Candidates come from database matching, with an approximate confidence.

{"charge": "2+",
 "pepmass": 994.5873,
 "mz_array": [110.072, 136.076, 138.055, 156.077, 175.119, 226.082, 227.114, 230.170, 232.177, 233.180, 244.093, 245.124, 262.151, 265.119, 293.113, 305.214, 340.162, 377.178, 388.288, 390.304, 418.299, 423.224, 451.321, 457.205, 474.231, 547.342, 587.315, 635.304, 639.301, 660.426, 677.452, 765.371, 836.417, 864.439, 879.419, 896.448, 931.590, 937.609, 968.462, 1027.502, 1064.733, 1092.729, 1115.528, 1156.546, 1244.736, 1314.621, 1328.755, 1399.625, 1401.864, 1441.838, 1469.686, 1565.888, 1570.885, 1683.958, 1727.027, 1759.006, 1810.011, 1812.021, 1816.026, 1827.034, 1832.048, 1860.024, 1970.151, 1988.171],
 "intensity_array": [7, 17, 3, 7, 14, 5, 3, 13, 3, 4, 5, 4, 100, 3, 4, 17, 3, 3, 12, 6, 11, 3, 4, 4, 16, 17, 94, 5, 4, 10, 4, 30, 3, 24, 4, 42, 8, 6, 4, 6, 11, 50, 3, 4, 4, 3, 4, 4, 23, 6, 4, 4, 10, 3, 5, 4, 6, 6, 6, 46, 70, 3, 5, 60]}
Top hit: [TMTpro]-LELK[TMTpro]PPDIPDSR (near certain)
Error: +0.1 ppm | From protein: Titin (TTN, Q8WZ42) | Protein positions: 9857-9868 | Precursor neutral mass: 1987.160 Da | Order not shown by the fragments: P5-D7
Annotated peaks:
  175.119 y1+
  245.124 y2-NH3+
  262.151 y2+
  305.214 tag ion
  377.178 y3+
  390.304 a1+
  418.299 b1+
  423.224 internal PPDI
  457.205 y4-NH3+
  474.231 y4+
  547.342 b2+
  587.315 y5+
  635.304 internal PPDIPD
  660.426 b3+
  879.419 y8-NH3+
  896.448 y8+
  1064.733 a4+
  1092.729 b4+
  1328.755 y9+
  1401.864 b7+
  1441.838 y10+
  1570.885 y11+
  1727.027 b10+
  1988.171 precursor+

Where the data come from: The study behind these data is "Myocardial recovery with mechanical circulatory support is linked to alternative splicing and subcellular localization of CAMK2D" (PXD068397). Species: Homo sapiens. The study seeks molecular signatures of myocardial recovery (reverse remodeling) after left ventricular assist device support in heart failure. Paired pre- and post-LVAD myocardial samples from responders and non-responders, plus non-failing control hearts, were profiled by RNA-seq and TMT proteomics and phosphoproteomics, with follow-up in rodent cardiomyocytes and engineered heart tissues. Protease for the digest: trypsin. MS instrument: Q Exactive HF-X. Fragment m/z values are singly charged equivalents where a charge could be assigned, and as recorded otherwise.